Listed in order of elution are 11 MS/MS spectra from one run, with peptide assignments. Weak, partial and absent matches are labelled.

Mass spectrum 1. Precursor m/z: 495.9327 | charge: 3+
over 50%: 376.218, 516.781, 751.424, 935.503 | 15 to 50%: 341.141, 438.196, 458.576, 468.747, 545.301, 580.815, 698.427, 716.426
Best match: LPDAGPPSPATH[Carbamidomethyl]LR [speculative, 35%]; else something else [fair, 65%]
Fragment assignments: 376.218 (y6++); 516.781 (y9++); 545.301 (y10++); 580.815 (y11++); 751.424 (y6); 935.503 (y8)

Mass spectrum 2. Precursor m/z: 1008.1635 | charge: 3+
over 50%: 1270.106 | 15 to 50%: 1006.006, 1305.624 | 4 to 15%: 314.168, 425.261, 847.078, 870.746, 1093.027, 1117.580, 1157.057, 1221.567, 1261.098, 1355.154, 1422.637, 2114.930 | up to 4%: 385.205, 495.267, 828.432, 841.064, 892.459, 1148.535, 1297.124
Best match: VDVVAPEQC[Propionamide]PEEGRLPDAGPPSPADHLR [tentative, 40%]; else something else [tentative, 60%]
Fragment assignments: 314.168 (b3); 425.261 (y3); 495.267 (y9++); 828.432 (y16++); 892.459 (y8); 1006.006 (y19++); 1093.027 (y20++); 1117.580 (y11); 1148.535 (y21-NH3++); 1157.057 (y21++); 1221.567 (y22++); 1261.098 (y23-H2O++); 1270.106 (y23++); 1297.124 (y24-NH3++); 1305.624 (y24++); 1355.154 (y25++)

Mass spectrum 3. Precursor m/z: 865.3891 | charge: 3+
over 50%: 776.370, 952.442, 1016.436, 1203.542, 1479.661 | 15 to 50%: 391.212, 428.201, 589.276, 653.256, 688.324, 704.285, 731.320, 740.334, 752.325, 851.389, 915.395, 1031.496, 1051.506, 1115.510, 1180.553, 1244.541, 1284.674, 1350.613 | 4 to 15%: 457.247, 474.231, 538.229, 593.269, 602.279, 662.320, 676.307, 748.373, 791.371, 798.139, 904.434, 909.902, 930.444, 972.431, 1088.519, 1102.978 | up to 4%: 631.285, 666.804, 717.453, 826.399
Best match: SFRPSSNPGTGDFEVTYVDDTM[Oxidation]R [firm, 99%]
Specificity: one end was not made by the enzyme
Fragment assignments: 391.212 (b3); 428.201 (b8-H2O++); 474.231 (y4-CH4SO); 538.229 (y4); 593.269 (b12-H2O++); 602.279 (b12++); 653.256 (y5); 662.320 (b6); 666.804 (b13-H2O++); 688.324 (y6-CH4SO); 731.320 (b14-H2O++); 740.334 (b14++); 748.373 (a7); 752.325 (y6); 776.370 (b7); 851.389 (y7-CH4SO); 909.902 (y16++); 915.395 (y7); 930.444 (b9); 952.442 (y8-CH4SO); 1016.436 (y8); 1031.496 (b10); 1051.506 (y9-CH4SO); 1088.519 (b11); 1115.510 (y9); 1180.553 (y10-CH4SO); 1203.542 (b12); 1244.541 (y10); 1350.613 (b13); 1479.661 (b14)

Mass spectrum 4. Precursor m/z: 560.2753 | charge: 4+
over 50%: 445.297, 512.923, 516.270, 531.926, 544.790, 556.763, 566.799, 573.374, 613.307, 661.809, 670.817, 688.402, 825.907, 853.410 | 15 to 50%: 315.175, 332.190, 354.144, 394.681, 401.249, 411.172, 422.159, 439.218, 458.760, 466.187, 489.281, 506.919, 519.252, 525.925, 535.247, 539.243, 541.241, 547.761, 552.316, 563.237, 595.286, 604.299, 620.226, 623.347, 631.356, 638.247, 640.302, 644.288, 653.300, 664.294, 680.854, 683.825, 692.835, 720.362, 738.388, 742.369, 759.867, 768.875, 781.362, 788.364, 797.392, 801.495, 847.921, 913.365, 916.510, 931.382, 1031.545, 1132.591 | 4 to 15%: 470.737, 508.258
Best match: ELETAGGPVDLTDDLDKLQGK with an aluminium ion in place of three protons (+23.958 Da); the site is not settled [good, 90%]
Fragment assignments: 332.190 (y3); 401.249 (y7++); 458.760 (y8++); 516.270 (y9++); 566.799 (y10++); 573.374 (y5); 623.347 (y11++); 640.302 (b7-H2O); 683.825 (y12-H2O++); 688.402 (y6); 692.835 (y12++); 742.369 (y13++); 801.495 (y7); 847.921 (y16++); 916.510 (y8); 1031.545 (y9); 1132.591 (y10)

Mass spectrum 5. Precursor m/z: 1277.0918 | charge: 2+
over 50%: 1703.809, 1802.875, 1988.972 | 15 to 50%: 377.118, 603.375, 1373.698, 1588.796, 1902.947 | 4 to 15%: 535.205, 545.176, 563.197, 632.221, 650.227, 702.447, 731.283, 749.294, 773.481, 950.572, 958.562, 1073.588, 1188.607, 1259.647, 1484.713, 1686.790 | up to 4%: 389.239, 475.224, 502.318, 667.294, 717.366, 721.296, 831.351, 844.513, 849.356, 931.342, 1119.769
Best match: NM[Oxidation]DWSVVDSQNADDNAAVTLELK isolated at M+2 [good, 95%]
Fragment assignments: 377.118 (b3); 389.239 (y3); 502.318 (y4); 545.176 (b4-H2O); 563.197 (b4); 603.375 (y5); 632.221 (b5-H2O); 650.227 (b5); 702.447 (y6); 721.296 (a6); 731.283 (b6-H2O); 749.294 (b6); 773.481 (y7); 844.513 (y8); 958.562 (y9); 1073.588 (y10); 1188.607 (y11); 1259.647 (y12); 1373.698 (y13); 1484.713 (y14-NH3); 1588.796 (y15); 1686.790 (y16-NH3); 1703.809 (y16); 1802.875 (y17); 1988.972 (y19)

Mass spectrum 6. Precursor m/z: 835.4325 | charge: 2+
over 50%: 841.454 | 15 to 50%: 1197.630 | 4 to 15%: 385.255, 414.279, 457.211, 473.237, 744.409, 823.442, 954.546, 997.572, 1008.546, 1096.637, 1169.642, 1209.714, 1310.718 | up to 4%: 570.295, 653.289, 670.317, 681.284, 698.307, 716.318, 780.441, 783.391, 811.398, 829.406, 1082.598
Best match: TSGNLS[Formyl]QIPPFDIPR [good, 90%]
Fragment assignments: 385.255 (y3); 457.211 (PPFD internal); 473.237 (b5); 570.295 (PPFDI internal); 698.307 (b7-H2O); 716.318 (b7); 744.409 (y6); 811.398 (b8-H2O); 823.442 (y7-H2O); 829.406 (b8); 841.454 (y7); 954.546 (y8); 1082.598 (y9); 1197.630 (y10); 1310.718 (y11)

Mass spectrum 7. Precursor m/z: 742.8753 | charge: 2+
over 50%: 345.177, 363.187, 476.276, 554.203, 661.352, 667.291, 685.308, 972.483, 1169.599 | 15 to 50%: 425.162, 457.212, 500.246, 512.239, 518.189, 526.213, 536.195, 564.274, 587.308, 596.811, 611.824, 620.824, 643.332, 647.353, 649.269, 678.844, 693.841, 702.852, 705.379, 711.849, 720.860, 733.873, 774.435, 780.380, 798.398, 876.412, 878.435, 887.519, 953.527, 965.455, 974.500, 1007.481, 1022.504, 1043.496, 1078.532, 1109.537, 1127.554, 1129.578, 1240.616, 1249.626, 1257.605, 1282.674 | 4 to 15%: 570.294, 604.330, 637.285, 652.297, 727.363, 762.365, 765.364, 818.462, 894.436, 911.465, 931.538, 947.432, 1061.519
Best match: AEISELITQLESK with an aluminium ion in place of three protons (+23.958 Da); the site is not settled [good, 90%]
Fragment assignments: 345.177 (y3-H2O); 363.187 (y3); 425.162 (b4); 476.276 (y4); 526.213 (a5); 536.195 (b5-H2O); 554.203 (b5); 587.308 (y5-NH3); 604.330 (y5); 667.291 (b6); 705.379 (y6); 733.873 (precursor-H2O++); 762.365 (b7-H2O); 780.380 (b7); 818.462 (y7); 931.538 (y8)

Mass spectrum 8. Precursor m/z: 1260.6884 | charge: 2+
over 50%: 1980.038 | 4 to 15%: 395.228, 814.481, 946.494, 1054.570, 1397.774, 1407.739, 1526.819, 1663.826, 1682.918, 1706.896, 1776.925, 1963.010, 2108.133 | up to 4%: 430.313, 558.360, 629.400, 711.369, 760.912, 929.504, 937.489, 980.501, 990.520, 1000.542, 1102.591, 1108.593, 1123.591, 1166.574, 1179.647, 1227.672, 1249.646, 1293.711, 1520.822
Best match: [Acetyl]-AVSIKPEAGVEGLNIADNAAQLIGK [fair, 80%]; else something else [speculative, 20%]
Fragment assignments: 395.228 (b4-H2O); 558.360 (y5); 629.400 (y6); 760.912 (b15++); 814.481 (y8); 929.504 (y9); 937.489 (b19-H2O++); 946.494 (b19++); 990.520 (y20++); 1000.542 (y10); 1054.570 (y21++); 1102.591 (b22++); 1123.591 (b11); 1227.672 (y12); 1293.711 (b13); 1397.774 (y14); 1407.739 (b14); 1520.822 (b15); 1526.819 (y15); 1682.918 (y17); 1706.896 (b17); 1963.010 (b20); 1980.038 (y20); 2108.133 (y21)

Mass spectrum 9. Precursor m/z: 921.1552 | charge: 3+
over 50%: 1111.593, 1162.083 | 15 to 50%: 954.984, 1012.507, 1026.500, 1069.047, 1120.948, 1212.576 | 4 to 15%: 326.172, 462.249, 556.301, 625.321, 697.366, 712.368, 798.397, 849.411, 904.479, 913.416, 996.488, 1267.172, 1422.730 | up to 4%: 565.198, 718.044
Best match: IDPLWLDTAARPWDPPLVQDGMVR [good, 90%]
Fragment assignments: 326.172 (b3); 462.249 (y4); 556.301 (y10++); 904.479 (y16++); 954.984 (y17++); 1012.507 (y18++); 1069.047 (y19++); 1111.593 (y10); 1162.083 (y20++); 1267.172 (y22++)

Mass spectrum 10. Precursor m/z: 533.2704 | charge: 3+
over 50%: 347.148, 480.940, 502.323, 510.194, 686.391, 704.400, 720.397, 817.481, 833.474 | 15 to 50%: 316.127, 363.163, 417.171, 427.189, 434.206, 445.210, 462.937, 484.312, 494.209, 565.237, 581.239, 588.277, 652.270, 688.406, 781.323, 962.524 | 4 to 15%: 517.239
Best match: MAQYAAELW[Dioxidation]ELLK [good, 85%]; else something else [speculative, 15%]
Fragment assignments: 434.206 (AQYA internal); 484.312 (y4-H2O); 494.209 (b4); 502.323 (y4); 565.237 (b5); 720.397 (y5); 833.474 (y6); 962.524 (y7)

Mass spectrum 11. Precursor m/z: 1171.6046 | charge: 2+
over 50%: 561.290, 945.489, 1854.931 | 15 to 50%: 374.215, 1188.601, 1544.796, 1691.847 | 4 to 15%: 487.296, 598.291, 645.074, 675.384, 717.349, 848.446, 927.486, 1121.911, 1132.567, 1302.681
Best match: M[Oxidation]LLLYFN[Deamidated]QIGWPSSLPTSEK isolated at M+1 [fair, 70%]; else M[Oxidation]LLLYFNQ[Deamidated]IGWPSSLPTSEK isolated at M+1 [speculative, 10%]; else M[Oxidation]LLLYFNQIGWPSSLPTSEK isolated at M+2 [speculative, 5%]
Deamidation and a 13C precursor both add about 1 Da.
Fragment assignments (top candidate): 374.215 (b3); 487.296 (b4); 561.290 (y5); 848.446 (y8); 927.486 (y9-H2O); 945.489 (y9); 1188.601 (y11); 1544.796 (y14); 1691.847 (y15); 1854.931 (y16)

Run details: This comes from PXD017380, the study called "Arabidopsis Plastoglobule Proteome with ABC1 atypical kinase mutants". Species of origin: Arabidopsis thaliana. The sample: strain: Col-0; time: 2.5 weeks growth; medium: soil, 16 hour photoperiod. Protein cleavage by trypsin. Tandem mass spectra were obtained on Q Exactive.